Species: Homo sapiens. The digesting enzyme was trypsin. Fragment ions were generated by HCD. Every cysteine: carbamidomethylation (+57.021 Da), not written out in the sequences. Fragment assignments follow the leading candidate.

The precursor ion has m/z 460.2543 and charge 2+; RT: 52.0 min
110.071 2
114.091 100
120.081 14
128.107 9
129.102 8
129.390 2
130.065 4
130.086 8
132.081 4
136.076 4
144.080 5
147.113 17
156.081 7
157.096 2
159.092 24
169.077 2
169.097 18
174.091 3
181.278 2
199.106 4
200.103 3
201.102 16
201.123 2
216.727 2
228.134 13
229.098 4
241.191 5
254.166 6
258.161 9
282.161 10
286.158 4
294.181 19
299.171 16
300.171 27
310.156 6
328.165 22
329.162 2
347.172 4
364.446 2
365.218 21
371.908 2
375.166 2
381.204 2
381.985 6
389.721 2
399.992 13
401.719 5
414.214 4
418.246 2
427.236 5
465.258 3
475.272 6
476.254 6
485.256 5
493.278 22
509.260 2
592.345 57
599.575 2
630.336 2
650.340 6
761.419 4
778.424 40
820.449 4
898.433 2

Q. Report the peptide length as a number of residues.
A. The peptide has 7 residues.

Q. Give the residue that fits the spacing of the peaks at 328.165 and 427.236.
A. Difference 99.071, in line with valine (V) (residue mass 99.068).

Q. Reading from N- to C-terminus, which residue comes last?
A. K (lysine).

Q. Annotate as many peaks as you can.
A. {"147.113": "y1", "294.181": "y2", "365.218": "y3", "493.278": "y4", "592.345": "y5", "778.424": "y6", "328.165": "b2", "427.236": "b3", "129.102": "y1-H2O", "130.086": "y1-NH3", "476.254": "y4-NH3", "381.204": "y6-NH3++", "310.156": "b2-H2O", "114.091": "a1", "300.171": "a2", "200.103": "internal QA", "228.134": "internal VQ", "299.171": "internal VQA", "347.172": "internal QAF", "414.214": "internal WVQ", "120.081": "immonium F", "159.092": "immonium W"}

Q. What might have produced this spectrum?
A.
#1 [+42.0106]-VWVQAFK (prob. 0.99)

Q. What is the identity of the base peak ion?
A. Ion: a1. m/z: 114.091. Corresponds to the first residue (V), charge 1+, minus CO.

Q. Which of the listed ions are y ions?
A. y1, y2, y3, y4, y5 and y6.

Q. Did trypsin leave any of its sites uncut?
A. No site was missed.

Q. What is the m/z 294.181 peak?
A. The m/z 294.181 peak is y2, meaning the last 2 residues (FK), charge 1+.